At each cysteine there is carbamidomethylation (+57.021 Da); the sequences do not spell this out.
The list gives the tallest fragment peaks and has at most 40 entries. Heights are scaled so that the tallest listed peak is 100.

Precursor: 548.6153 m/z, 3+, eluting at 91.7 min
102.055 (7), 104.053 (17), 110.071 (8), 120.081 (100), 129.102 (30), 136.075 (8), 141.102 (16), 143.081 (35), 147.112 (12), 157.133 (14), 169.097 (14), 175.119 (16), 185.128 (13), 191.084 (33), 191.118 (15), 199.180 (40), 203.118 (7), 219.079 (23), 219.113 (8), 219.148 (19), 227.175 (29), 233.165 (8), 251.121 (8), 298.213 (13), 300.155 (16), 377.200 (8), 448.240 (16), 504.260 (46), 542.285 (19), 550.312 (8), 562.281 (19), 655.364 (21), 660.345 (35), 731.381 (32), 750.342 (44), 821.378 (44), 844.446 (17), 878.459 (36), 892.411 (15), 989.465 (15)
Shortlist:
  LLALDEPAAGMNATEK	confident, 99%
PTMs: none | Chemical formula: C70H118N18O25S | Theoretical neutral mass: 1642.8236 Da | Share of listed intensity explained: 39% | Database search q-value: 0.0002 | Measured neutral mass: 1642.824 Da
Peak assignments:
147.112 y1
377.200 y3
448.240 y4
562.281 y5
750.342 y7
821.378 y8
892.411 y9
989.465 y10
227.175 b2
298.213 b3
655.364 b6
129.102 y1-H2O
199.180 a2
300.155 internal ALD
102.055 immonium E
104.053 immonium M

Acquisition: Protease for the digest: trypsin. The spectra come from Q Exactive HF, and fragmentation was by HCD.